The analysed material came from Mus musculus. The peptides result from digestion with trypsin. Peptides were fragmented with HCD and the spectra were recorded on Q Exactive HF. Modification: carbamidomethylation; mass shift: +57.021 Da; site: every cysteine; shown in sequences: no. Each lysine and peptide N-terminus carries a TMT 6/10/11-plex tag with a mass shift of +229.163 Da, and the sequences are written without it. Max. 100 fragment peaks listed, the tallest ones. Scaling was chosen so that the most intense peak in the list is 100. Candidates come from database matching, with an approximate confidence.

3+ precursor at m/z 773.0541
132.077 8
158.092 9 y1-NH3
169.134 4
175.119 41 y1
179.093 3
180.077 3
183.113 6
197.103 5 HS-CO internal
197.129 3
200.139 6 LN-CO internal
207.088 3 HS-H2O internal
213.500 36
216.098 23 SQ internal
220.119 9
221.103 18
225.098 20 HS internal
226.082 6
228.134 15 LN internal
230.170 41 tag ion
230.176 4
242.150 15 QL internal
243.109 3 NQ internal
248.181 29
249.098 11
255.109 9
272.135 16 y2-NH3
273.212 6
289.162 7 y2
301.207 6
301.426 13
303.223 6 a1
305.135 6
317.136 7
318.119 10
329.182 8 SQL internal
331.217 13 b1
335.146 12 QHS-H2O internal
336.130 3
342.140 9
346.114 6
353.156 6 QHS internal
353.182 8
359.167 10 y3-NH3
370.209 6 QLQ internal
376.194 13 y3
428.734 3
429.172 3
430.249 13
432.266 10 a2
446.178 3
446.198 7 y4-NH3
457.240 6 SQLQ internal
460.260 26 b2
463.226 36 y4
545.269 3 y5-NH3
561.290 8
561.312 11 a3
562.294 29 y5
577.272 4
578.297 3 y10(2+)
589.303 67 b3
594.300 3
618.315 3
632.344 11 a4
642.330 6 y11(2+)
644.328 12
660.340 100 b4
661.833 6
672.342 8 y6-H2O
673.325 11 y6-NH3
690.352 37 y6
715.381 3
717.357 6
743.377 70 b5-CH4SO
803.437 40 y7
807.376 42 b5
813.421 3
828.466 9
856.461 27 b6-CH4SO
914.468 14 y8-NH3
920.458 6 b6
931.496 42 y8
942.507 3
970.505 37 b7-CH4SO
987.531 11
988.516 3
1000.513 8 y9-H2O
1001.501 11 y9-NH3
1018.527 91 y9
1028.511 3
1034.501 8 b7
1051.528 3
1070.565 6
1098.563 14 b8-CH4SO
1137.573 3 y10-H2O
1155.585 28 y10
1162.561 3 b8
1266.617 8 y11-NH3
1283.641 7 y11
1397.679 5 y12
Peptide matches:
#1 TEEAM[+15.9949]LNQHSQLQVSSNR (high)
Modified residues: oxidation on M5
Theoretical neutral mass: 2316.1331 Da
Intensity explained: 77%
Bonds covered: 17 of 17
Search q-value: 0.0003
From protein: Prickle-like protein 2 (Prickle2, Q80Y24)
Protein positions: 347-364
Species: Mus musculus
Measured neutral mass: 2316.140 Da
Residues whose order the peaks leave open: none